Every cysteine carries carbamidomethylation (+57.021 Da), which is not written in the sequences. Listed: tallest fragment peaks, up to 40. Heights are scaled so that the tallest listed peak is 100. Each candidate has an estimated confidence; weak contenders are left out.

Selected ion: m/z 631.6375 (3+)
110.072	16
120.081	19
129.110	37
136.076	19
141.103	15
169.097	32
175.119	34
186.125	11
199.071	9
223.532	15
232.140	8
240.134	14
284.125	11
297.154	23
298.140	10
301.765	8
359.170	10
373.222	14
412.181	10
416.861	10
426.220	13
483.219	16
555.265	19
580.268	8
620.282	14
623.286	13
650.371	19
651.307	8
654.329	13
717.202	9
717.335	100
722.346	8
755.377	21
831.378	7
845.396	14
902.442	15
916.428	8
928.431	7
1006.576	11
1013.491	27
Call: ASPAAPADGAAPAQPSCPTR (highly likely, 90%)
PTMs: only the fixed ones | Theoretical neutral mass: 1891.8847 Da | Mass error: +3.2 ppm | Explained intensity: 46% | Cleavages seen: 7 of 19 | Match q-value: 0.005 | Observed mass: 1891.891 Da | Order taken from the database: A1-A11, S16-C17, P18-T19
Peak assignments:
- 175.12: y1
- 240.13: internal PAA
- 284.13: internal PAD
- 297.15: internal PAQ
- 359.17: y6++
- 373.22: y3
- 412.18: internal PADGA
- 483.22: internal PADGAA
- 620.28: y5
- 717.34: y6
- 845.40: y7
- 902.44: y19-H2O++
- 916.43: y8
- 1013.49: y9

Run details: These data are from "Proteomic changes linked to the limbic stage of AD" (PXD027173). The sample was obtained from Homo sapiens. Digestion was done with trypsin. Instrument and fragmentation method: Q Exactive HF, HCD.